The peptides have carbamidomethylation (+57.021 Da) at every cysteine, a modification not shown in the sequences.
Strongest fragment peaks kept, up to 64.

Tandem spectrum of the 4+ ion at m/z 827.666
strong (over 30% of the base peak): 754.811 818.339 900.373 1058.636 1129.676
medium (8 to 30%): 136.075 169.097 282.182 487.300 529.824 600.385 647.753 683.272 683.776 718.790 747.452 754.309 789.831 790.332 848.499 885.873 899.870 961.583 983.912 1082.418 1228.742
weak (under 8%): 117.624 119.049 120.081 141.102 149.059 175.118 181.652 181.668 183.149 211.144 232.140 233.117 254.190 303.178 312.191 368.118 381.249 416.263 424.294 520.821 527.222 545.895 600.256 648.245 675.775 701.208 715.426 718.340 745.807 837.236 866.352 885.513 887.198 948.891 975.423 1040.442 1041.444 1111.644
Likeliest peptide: DDHPTHYSEPDAAAAGYPALVAPLTFLAIAGR (confidence 0.99)
Mods: none
Backbone bonds with an ion: 23 of 31
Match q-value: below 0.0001
Peaks accounted for:
120.081	immonium F
136.075	immonium Y
141.102	PA-CO internal
169.097	PA internal
175.118	y1+
183.149	PL-CO internal
211.144	PL internal
232.140	y2+
282.182	PAL internal
303.178	y3+
312.191	PLT internal
368.118	b3+
381.249	PALV internal
416.263	y4+
487.300	y5+
520.821	y10-H2O++
529.824	y10++
545.895	b16+++
600.385	y6+
647.753	b11++
683.272	b12++
683.776	b12++ iso1
718.790	b13++
747.452	y7+
754.309	b14++
754.811	b14++ iso1
789.831	b15++
790.332	b15++ iso1
818.339	b16++
848.499	y8+
866.352	b7+
899.870	b17++
900.373	b17++ iso1
961.583	y9+
983.912	b19++
1058.636	y10+
1082.418	b9+
1129.676	y11+
1228.742	y12+

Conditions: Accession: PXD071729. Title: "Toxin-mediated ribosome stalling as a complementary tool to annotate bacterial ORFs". The sample originates from Mycobacterium tuberculosis H37Rv. Enzymatic digestion was performed using trypsin. Mass spectrometer used: Orbitrap Eclipse.